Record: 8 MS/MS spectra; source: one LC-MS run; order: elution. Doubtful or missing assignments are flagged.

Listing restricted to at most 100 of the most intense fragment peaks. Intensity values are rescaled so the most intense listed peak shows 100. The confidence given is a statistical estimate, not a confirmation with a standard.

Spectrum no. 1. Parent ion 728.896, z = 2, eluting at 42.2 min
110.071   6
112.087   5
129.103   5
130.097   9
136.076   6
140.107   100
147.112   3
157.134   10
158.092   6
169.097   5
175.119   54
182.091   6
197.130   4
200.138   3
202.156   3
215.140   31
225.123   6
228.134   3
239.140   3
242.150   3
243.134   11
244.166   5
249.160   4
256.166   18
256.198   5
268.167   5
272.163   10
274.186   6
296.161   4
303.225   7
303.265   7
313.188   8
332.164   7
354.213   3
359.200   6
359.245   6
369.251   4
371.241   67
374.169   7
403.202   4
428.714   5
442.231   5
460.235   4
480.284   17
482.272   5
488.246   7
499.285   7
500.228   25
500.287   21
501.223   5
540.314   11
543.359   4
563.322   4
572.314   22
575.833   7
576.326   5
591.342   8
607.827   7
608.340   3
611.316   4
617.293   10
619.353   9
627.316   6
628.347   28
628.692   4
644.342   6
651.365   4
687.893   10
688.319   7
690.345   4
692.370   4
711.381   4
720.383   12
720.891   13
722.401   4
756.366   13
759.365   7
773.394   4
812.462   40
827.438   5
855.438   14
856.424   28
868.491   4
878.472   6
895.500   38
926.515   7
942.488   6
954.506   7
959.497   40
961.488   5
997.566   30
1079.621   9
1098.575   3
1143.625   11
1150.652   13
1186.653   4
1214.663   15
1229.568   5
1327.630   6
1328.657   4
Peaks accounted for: 175.119 (y1 +R) | 274.186 (y2 +V) | 371.241 (y3 +P) | 500.287 (y4 +E) | 628.347 (y5 +Q) | 812.462 (y6 +K[Propionyl]) | 959.497 (y7 +M[Oxidation]) | 1143.625 (y8 +K[Propionyl]) | 572.314 (y8²⁺) | 1214.663 (y9 +A) | 607.827 (y9²⁺) | 243.134 (b2 +EL) | 158.092 (y1-NH3) | 354.213 (y3-NH3) | 482.272 (y4-H2O) | 611.316 (y5-NH3) | 895.500 (y7-CH4SO) | 942.488 (y7-NH3) | 1079.621 (y8-CH4SO) | 540.314 (y8-CH4SO²⁺) | 1150.652 (y9-CH4SO) | 575.833 (y9-CH4SO²⁺) | 225.123 (b2-H2O) | 296.161 (b3-H2O) | 480.284 (b4-H2O) | 627.316 (b5-H2O) | 215.140 (a2) | 720.383 (parent-NH3²⁺) | 369.251 (LAK[Propionyl] internal) | 403.202 (AK[Propionyl]M[Oxidation] internal) | 442.231 (K[Propionyl]QE internal) | 644.342 (K[Propionyl]M[Oxidation]K[Propionyl]Q internal) | 112.087 (R-NH3 immonium) | 720.891 (parent-NH3²⁺ iso1)
Best hit: ELAK[Propionyl]M[Oxidation]K[Propionyl]QEPVR
Estimated confidence: strong
Formula: C63H109N17O20S
Measured neutral mass: 1455.777 Da

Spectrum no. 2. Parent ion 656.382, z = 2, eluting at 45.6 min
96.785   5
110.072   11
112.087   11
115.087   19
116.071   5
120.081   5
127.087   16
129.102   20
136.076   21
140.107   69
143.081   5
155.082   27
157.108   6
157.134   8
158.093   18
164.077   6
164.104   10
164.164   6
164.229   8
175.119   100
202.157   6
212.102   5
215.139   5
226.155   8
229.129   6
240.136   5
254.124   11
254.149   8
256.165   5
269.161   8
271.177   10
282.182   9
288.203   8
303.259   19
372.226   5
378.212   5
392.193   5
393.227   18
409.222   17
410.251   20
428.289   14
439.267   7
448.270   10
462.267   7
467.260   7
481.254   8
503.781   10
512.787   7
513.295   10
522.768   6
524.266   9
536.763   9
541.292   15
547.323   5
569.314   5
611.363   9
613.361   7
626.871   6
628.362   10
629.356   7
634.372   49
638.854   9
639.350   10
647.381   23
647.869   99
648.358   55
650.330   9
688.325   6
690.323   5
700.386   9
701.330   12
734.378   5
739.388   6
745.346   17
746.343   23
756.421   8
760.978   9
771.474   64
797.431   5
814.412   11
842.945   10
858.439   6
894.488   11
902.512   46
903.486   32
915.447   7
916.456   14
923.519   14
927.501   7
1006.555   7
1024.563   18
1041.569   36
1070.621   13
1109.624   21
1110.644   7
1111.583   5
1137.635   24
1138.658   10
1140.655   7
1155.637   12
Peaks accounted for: 175.119 (y1 +R) | 288.203 (y2 +L) | 771.474 (y6) | 902.512 (y7 +M) | 155.082 (b2 +GP) | 254.149 (b3 +V) | 410.251 (b4 +R) | 541.292 (b5 +M) | 739.388 (b7 +PT) | 923.519 (b8 +K[Propionyl]) | 1024.563 (b9 +T) | 512.787 (b9²⁺) | 1137.635 (b10 +L) | 157.108 (y1-H2O) | 158.093 (y1-NH3) | 271.177 (y2-NH3) | 372.226 (y3-NH3) | 1140.655 (y9-NH3) | 393.227 (b4-NH3) | 524.266 (b5-NH3) | 1006.555 (b9-H2O) | 503.781 (b9-H2O²⁺) | 127.087 (a2) | 226.155 (a3) | 513.295 (a5) | 647.381 (parent-H2O²⁺) | 647.869 (parent-NH3²⁺) | 215.139 (TL internal) | 112.087 (R-NH3 immonium)
Best hit: GPVRMPTK[Propionyl]TLR
Estimated confidence: strong
Formula: C57H102N18O15S
Measured neutral mass: 1310.749 Da

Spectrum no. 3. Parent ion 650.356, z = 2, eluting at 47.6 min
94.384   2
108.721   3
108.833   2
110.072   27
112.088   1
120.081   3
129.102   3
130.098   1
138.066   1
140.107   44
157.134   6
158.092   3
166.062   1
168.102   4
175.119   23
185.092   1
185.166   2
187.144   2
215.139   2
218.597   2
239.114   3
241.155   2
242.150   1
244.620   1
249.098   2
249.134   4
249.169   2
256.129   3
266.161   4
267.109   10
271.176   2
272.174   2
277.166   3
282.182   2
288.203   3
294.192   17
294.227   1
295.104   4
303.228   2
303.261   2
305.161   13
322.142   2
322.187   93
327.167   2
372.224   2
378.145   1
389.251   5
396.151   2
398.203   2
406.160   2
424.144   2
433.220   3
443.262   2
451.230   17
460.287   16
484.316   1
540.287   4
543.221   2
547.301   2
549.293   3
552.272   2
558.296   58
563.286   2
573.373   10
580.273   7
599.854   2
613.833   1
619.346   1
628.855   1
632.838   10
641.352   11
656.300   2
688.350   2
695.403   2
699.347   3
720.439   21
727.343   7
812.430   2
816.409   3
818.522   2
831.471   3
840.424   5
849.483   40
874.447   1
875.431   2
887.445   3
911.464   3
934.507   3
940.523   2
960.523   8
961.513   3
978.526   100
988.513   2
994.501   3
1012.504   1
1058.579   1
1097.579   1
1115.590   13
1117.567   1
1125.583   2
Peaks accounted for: 175.119 (y1 +R) | 288.203 (y2 +I) | 389.251 (y3 +T) | 460.287 (y4 +A) | 573.373 (y5 +I) | 720.439 (y6 +F) | 849.483 (y7 +E) | 978.526 (y8 +E) | 1115.590 (y9 +H) | 558.296 (y9²⁺) | 322.187 (b2 +K[Propionyl]H) | 451.230 (b3 +E) | 580.273 (b4 +E) | 727.343 (b5 +F) | 840.424 (b6 +I) | 911.464 (b7 +A) | 1012.504 (b8 +T) | 158.092 (y1-NH3) | 271.176 (y2-NH3) | 372.224 (y3-NH3) | 443.262 (y4-NH3) | 831.471 (y7-H2O) | 960.523 (y8-H2O) | 1097.579 (y9-H2O) | 549.293 (y9-H2O²⁺) | 305.161 (b2-NH3) | 433.220 (b3-H2O) | 994.501 (b8-H2O) | 157.134 (a1) | 294.192 (a2) | 699.347 (a5) | 812.430 (a6) | 641.352 (parent-H2O²⁺) | 187.144 (TI-CO internal) | 215.139 (TI internal) | 239.114 (HE-CO internal) | 249.098 (HE-H2O internal) | 267.109 (HE internal) | 396.151 (HEE internal) | 406.160 (EEF internal) | 543.221 (HEEF internal) | 110.072 (H immonium) | 112.088 (R-NH3 immonium) | 120.081 (F immonium)
Best hit: K[Propionyl]HEEFIATIR
Estimated confidence: strong
Formula: C59H94N16O17
Measured neutral mass: 1298.697 Da

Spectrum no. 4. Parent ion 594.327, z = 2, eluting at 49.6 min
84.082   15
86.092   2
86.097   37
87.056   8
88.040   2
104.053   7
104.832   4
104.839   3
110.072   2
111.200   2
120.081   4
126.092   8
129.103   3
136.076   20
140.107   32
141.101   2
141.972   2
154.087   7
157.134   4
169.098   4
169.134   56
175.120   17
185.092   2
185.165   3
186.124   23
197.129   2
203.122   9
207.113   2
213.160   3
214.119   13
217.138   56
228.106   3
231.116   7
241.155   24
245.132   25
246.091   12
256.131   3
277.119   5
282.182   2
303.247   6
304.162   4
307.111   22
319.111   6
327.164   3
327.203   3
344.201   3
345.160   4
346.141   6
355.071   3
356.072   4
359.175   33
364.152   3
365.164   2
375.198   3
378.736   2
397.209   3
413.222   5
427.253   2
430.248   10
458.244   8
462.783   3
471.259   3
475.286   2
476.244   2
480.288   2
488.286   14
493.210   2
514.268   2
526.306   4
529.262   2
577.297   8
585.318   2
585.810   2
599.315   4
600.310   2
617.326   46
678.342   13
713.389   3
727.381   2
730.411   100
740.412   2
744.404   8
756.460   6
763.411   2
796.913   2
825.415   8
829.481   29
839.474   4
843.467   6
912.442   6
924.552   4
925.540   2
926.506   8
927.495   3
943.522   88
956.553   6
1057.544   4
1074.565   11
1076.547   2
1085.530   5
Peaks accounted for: 175.120 (y1 +R) | 304.162 (y2 +E) | 488.286 (y3 +K[Propionyl]) | 617.326 (y4 +E) | 730.411 (y5 +I) | 829.481 (y6 +V) | 943.522 (y7 +N) | 1074.565 (y8 +M) | 245.132 (b2 +LM) | 359.175 (b3 +N) | 458.244 (b4 +V) | 471.259 (y3-NH3) | 599.315 (y4-H2O) | 713.389 (y5-NH3) | 1057.544 (y8-NH3) | 217.138 (a2) | 430.248 (a4) | 585.318 (parent-H2O²⁺) | 585.810 (parent-NH3²⁺) | 185.165 (VI-CO internal) | 186.124 (NV-CO internal) | 213.160 (VI internal) | 214.119 (NV internal) | 246.091 (MN internal) | 327.203 (NVI internal) | 345.160 (MNV internal) | 427.253 (IEK[Propionyl] internal) | 86.097 (L/I immonium) | 87.056 (N immonium) | 104.053 (M immonium)
Best hit: LMNVIEK[Propionyl]ER
Estimated confidence: strong
Formula: C51H90N14O16S
Measured neutral mass: 1186.639 Da

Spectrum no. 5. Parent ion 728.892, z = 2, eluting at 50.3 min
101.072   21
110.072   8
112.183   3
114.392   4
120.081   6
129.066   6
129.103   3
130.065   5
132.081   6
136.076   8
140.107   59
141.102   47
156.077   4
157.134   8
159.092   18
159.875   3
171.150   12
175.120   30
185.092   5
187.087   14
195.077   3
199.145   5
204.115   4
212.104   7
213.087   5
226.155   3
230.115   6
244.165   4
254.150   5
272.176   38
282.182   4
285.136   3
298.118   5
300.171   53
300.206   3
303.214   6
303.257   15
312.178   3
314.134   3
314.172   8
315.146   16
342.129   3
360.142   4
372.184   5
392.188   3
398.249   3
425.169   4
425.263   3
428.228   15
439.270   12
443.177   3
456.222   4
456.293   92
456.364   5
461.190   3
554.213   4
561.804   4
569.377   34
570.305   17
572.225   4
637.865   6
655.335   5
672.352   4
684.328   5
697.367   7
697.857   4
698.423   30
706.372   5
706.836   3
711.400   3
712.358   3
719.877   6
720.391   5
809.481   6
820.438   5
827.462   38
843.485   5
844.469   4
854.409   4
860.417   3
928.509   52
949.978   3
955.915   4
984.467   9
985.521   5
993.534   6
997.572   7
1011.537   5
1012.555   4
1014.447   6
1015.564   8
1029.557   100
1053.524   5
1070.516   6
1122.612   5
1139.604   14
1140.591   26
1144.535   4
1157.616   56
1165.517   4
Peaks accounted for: 175.120 (y1 +R) | 456.293 (y3 +PK[Propionyl]) | 569.377 (y4 +I) | 698.423 (y5 +E) | 827.462 (y6 +E) | 928.509 (y7 +T) | 1029.557 (y8 +T) | 1157.616 (y9 +Q) | 672.352 (y10²⁺ +W) | 300.171 (b2 +LW) | 428.228 (b3 +Q) | 439.270 (y3-NH3) | 1139.604 (y9-H2O) | 1140.591 (y9-NH3) | 570.305 (y9-H2O²⁺) | 984.467 (b8-NH3) | 272.176 (a2) | 212.104 (QT-H2O internal) | 230.115 (QT internal) | 282.182 (PK[Propionyl] internal) | 315.146 (WQ internal) | 342.129 (TEE-H2O internal) | 360.142 (TEE internal) | 461.190 (TTEE internal) | 101.072 (Q immonium) | 159.092 (W immonium)
Best hit: LWQTTEEIPK[Propionyl]R
Estimated confidence: strong
Formula: C66H105N17O20
Measured neutral mass: 1455.769 Da

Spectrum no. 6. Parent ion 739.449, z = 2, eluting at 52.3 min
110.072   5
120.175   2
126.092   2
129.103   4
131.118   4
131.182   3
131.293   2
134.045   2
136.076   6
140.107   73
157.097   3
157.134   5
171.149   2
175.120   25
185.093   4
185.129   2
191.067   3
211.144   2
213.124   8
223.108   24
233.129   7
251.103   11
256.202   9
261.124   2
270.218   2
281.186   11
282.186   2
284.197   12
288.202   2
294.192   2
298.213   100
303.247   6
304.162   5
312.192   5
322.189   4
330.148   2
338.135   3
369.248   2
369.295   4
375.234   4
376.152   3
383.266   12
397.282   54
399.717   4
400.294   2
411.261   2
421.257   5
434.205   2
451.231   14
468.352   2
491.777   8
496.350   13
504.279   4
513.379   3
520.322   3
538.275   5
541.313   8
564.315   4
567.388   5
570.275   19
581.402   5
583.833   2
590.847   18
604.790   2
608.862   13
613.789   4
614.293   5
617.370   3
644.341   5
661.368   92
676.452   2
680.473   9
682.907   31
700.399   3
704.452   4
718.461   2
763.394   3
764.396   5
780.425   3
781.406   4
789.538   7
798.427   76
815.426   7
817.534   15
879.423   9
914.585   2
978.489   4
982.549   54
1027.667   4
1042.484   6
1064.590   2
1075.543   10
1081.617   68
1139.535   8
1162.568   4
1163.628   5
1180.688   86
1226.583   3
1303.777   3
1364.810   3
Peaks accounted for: 175.120 (y1 +R) | 304.162 (y2 +E) | 451.231 (y3 +F) | 564.315 (y4 +I) | 661.368 (y5 +P) | 798.427 (y6 +H) | 399.717 (y6²⁺) | 982.549 (y7 +K[Propionyl]) | 491.777 (y7²⁺) | 1081.617 (y8 +V) | 541.313 (y8²⁺) | 1180.688 (y9 +V) | 590.847 (y9²⁺) | 1364.810 (y10 +K[Propionyl]) | 682.907 (y10²⁺) | 298.213 (b2 +IK[Propionyl]) | 397.282 (b3 +V) | 496.350 (b4 +V) | 680.473 (b5 +K[Propionyl]) | 817.534 (b6 +H) | 914.585 (b7 +P) | 1027.667 (b8 +I) | 1303.777 (b10 +FE) | 434.205 (y3-NH3) | 644.341 (y5-NH3) | 781.406 (y6-NH3) | 1064.590 (y8-NH3) | 281.186 (b2-NH3) | 270.218 (a2) | 468.352 (a4) | 789.538 (a6) | 211.144 (PI internal) | 256.202 (K[Propionyl]V-CO internal) | 284.197 (K[Propionyl]V internal) | 294.192 (K[Propionyl]H-CO internal) | 322.189 (K[Propionyl]H internal) | 383.266 (K[Propionyl]VV internal) | 421.257 (VK[Propionyl]H internal) | 520.322 (VVK[Propionyl]H internal) | 567.388 (K[Propionyl]VVK[Propionyl] internal) | 110.072 (H immonium)
Best hit: IK[Propionyl]VVK[Propionyl]HPIFER
Estimated confidence: strong
Formula: C71H116N18O16
Measured neutral mass: 1476.883 Da

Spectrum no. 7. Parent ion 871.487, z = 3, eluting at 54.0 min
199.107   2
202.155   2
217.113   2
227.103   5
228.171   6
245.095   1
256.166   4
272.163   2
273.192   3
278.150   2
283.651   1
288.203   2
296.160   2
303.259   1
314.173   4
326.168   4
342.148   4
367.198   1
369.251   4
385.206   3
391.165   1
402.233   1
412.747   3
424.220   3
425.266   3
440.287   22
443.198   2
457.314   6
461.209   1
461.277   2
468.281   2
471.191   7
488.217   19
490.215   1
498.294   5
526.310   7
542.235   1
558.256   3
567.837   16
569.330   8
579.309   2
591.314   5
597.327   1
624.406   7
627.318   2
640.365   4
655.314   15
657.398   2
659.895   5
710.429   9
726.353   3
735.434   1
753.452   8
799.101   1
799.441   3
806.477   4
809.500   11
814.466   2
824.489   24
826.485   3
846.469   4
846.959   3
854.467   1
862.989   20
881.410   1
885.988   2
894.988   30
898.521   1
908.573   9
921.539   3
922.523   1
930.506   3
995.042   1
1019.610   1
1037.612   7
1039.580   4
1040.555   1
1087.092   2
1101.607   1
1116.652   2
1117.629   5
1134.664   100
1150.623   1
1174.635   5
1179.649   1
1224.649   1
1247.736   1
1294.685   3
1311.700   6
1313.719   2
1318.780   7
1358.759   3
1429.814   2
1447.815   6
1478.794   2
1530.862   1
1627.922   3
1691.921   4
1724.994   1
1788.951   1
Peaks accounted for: none
Best hit: none found
Measured neutral mass: 2611.439 Da

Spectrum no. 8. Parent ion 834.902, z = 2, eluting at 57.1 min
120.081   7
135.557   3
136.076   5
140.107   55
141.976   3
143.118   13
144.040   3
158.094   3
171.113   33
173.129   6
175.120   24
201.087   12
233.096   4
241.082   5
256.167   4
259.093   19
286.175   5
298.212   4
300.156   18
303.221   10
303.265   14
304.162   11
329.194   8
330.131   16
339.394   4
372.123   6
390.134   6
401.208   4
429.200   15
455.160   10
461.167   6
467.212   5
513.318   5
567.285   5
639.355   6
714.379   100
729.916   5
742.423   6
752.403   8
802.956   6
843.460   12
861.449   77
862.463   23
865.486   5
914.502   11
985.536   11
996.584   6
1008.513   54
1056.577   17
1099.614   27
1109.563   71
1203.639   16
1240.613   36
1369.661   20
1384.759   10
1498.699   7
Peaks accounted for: 175.120 (y1 +R) | 304.162 (y2 +E) | 714.379 (y5 +PK[Propionyl]E) | 861.449 (y6 +F) | 1008.513 (y7 +F) | 1109.563 (y8 +T) | 1240.613 (y9 +M) | 1369.661 (y10 +E) | 1498.699 (y11 +E) | 171.113 (b2 +VA) | 300.156 (b3 +E) | 429.200 (b4 +E) | 158.094 (y1-NH3) | 143.118 (a2) | 201.087 (AE internal) | 233.096 (MT internal) | 241.082 (EE-H2O internal) | 259.093 (EE internal) | 330.131 (AEE internal) | 372.123 (EEM-H2O internal) | 390.134 (EEM internal) | 120.081 (F immonium)
Best hit: VAEEMTFFPK[Propionyl]EER
Estimated confidence: strong
Formula: C75H113N17O24S
Measured neutral mass: 1667.789 Da

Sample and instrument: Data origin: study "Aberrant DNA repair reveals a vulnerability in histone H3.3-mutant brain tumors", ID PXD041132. The sample was sourced from Homo sapiens. Total extracts run on SDS-PAGE; histone and SNAP-H3.3 bands excised, propionylated, trypsin digested, C8 StageTip cleaned; C18 nanoLC 50-min gradient, Q Exactive HF DDA top10. Experimental condition: strain: U2OS; material: cells (histone gel bands from total extract). Cleaved with trypsin. Peptides were fragmented with HCD and the spectra were recorded on Q Exactive HF.